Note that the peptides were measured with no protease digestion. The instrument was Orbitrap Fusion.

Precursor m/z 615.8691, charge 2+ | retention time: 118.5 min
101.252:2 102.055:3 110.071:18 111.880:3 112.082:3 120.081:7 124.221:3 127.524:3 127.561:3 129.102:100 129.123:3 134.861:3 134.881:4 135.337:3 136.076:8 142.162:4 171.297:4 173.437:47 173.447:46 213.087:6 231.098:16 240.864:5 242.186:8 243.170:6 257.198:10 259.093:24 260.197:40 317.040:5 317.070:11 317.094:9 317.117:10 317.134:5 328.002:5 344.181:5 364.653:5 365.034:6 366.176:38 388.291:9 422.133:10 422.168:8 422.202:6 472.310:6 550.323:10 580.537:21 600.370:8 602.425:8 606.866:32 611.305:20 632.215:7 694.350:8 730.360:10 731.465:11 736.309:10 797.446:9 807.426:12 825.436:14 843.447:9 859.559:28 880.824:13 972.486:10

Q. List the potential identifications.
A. {"EELKETIKKL": "high"}

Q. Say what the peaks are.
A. 102.055: a1 | 231.098: a2 | 242.186: y2-H2O | 243.170: y2-NH3 | 259.093: b2 | 260.197: y2 | 344.181: a3 | 388.291: y3 | 550.323: b9²⁺ | 602.425: y5 | 606.866: precursor-H2O²⁺ | 611.305: b5-H2O | 730.360: b6 | 731.465: y6 | 825.436: b7-H2O | 843.447: b7 | 859.559: y7

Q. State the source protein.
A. Protein DEK (DEK, P35659), residues 323 to 332.

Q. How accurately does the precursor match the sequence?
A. The calculated m/z equals 615.8688; accordingly, the error equals +0.4 ppm.